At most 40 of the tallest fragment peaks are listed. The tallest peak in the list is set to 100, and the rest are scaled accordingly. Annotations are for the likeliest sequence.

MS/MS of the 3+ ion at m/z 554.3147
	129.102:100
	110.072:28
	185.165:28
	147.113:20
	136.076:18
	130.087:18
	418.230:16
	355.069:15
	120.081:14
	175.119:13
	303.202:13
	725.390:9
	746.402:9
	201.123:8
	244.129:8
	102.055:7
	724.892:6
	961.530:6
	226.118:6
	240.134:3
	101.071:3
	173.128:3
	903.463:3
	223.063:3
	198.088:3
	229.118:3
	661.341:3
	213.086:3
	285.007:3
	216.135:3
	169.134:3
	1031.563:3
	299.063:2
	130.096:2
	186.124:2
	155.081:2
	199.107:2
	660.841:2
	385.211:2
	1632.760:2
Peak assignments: 147.113 y1, 303.202 y3, 418.230 y4, 746.402 y7, 961.530 y9, 660.841 y12²⁺, 724.892 y13²⁺, 129.102 y1-H2O, 130.087 y1-NH3, 185.165 a2, 102.055 imm E, 661.341 y12²⁺ isotope, 725.390 y13²⁺ isotope
Possible sequences:
#1 IVKDLMSKAEKN(+0.98)GVK: 99%
Mods: deamidation on N12
Elemental formula: C72H129N19O23S
Calculated mass: 1659.9229 Da
Organism: Homo sapiens
Neutral mass: 1659.922 Da
Order taken from the database: I1-V2, D4-M6, S7-K8, A9-K11, G13-V14

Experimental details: Sample species: Homo sapiens. Recorded for this sample: material: primary fibroblasts; treatment: untreated control; extract: cytoplasmic fraction; method: LC-MS/MS data-dependent, Q Exactive, label-free. Cleavage enzyme: trypsin. Peptides were fragmented with HCD.